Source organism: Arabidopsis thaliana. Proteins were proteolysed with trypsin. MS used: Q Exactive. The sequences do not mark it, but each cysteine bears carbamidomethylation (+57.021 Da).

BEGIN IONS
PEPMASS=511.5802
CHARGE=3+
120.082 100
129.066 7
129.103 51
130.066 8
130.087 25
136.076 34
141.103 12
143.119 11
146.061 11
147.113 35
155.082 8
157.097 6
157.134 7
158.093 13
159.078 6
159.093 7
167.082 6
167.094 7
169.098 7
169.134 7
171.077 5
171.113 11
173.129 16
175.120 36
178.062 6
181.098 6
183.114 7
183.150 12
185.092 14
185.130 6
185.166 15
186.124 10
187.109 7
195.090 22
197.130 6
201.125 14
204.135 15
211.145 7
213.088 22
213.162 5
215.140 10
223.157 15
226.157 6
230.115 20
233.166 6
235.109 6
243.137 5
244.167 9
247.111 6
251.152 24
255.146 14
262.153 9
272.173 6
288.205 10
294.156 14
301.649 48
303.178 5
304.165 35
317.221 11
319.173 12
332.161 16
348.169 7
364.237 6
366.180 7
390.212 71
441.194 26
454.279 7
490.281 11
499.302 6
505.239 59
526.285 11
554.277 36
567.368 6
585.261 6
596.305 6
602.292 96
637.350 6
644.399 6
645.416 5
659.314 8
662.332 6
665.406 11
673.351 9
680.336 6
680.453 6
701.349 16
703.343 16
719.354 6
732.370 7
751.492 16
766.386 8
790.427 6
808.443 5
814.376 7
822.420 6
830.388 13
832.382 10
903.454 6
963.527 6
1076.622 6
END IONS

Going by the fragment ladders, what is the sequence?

Precursor neutral mass is 1531.719 Da (m/z 511.5802, charge state 3+).

y-ion series, C-terminus onward, starting at 19.018 (water plus a proton):
y1 175.120: +156.102 = R
y3 319.173: +144.053 = a mass that would fit G + S
y4 390.212: +71.039 = A
y5 505.239: +115.027 = D
y6 602.292: +97.053 = P
y7 703.343: +101.051 = T
y8 832.382: +129.039 = E
Delta mass, final y ion to intact peptide (MH+): 700.34 = a gap (residues unknown)

Start at 1.007 (a proton) and follow the b series from the N-terminus:
b2 195.090: +194.083 = a mass that would fit G + H
b3 294.156: +99.066 = V
b4 441.194: +147.038 = M(+15.99)
b5 554.277: +113.083 = L/I
b6 701.349: +147.072 = F
b7 830.388: +129.039 = E

Reading, N- to C-terminus: (194.083 Da)VM[Oxidation]LFETPDA(144.053 Da)R (unresolved stretches are given as masses). Mass does not tell L from I, so L stands for either.

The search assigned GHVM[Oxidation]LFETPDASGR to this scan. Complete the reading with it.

Gap 194.083 -> GH (194.080)
Gap 144.053 -> SG (144.053)
The whole peptide comes to 1531.709 Da, against 1531.719 measured.

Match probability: 99%
Ions assigned: 175.120 y_1, 319.173 y_3, 390.212 y_4, 505.239 y_5, 602.292 y_6, 301.649 y_6²⁺, 703.343 y_7, 832.382 y_8, 195.090 b_2, 294.156 b_3, 441.194 b_4, 554.277 b_5, 701.349 b_6, 830.388 b_7, 158.093 y_1-NH3, 585.261 y_6-NH3, 814.376 y_8-H2O, 490.281 b_5-CH4SO, 637.350 b_6-CH4SO, 167.094 a_2, 526.285 a_5, 673.351 a_6, 159.078 internal-AS, 185.092 internal-PD-CO, 213.088 internal-PD, 247.111 internal-VM[Oxidation], 120.082 imm F